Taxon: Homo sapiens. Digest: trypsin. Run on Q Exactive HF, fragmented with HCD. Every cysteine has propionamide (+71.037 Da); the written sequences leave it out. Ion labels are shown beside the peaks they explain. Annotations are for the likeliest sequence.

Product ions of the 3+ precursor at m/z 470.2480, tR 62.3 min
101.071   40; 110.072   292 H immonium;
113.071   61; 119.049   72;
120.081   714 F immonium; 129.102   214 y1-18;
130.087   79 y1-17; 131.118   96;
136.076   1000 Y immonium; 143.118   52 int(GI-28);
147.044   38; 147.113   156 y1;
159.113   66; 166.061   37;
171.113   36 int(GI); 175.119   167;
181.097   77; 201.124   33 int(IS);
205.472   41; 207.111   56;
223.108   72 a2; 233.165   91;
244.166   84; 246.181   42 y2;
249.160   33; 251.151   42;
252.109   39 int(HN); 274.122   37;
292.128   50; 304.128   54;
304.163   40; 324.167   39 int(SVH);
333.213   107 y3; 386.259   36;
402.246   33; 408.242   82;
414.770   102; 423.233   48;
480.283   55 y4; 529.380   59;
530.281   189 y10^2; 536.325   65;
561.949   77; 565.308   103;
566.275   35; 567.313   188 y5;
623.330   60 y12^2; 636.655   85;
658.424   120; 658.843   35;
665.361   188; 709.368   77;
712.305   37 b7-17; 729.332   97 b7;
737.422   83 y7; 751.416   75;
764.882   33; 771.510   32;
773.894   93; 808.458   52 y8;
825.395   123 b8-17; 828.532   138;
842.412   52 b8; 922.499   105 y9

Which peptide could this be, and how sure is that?
YSVHNAGISFSVK
Assignment confidence: 0.99
Next best: none found